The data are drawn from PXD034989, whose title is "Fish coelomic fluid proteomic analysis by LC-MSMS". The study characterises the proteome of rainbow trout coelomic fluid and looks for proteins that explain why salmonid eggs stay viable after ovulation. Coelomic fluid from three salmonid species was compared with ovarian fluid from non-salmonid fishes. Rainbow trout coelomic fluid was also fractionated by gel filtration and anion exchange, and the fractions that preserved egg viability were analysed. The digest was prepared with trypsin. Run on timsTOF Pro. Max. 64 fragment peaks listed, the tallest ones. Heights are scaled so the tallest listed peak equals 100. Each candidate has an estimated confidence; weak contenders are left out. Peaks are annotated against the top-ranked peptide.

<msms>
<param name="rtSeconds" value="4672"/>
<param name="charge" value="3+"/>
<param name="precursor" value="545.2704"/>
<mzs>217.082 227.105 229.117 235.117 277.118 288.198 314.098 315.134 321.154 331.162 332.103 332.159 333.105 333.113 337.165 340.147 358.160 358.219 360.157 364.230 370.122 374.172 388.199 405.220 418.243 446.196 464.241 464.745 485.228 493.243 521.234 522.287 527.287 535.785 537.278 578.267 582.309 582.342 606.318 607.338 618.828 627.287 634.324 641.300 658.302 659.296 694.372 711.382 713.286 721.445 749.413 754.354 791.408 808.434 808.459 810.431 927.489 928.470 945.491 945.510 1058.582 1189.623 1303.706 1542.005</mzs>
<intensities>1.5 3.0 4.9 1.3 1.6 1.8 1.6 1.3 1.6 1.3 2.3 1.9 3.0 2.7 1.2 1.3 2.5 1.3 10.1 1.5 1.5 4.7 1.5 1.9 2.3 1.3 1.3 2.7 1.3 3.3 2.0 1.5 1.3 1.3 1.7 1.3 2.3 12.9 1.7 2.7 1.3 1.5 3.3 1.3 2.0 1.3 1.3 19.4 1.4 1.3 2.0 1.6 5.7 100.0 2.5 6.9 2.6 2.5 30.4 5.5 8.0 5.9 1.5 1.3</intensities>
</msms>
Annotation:
288.198	y2 +LR
582.342	y4 +FF
711.382	y5 +E
808.434	y6 +P
945.491	y7 +H
1058.582	y8 +L
1189.623	y9 +M
217.082	b2 +SE
332.103	b3 +D
418.243	y3-NH3
791.408	y6-NH3
927.489	y7-H2O
928.470	y7-NH3
464.241	y7-H2O²⁺
464.745	y7-NH3²⁺
314.098	b3-H2O
229.117	internal DL
235.117	internal HP
277.118	internal EF
340.147	internal EDL-H2O
358.160	internal EDL
360.157	internal DLM
374.172	internal PEF
634.324	internal PEFFL
Interpretation: SEDLMLHPEFFLR
ID confidence: almost certain
Formula: C75H112N18O21S | Calculated mass: 1632.7970 Da | Mass error: -4.7 ppm | Cleavages seen: 9 of 12 | Measured neutral mass: 1632.789 Da | Order not shown by the fragments: S1-E2, L12-R13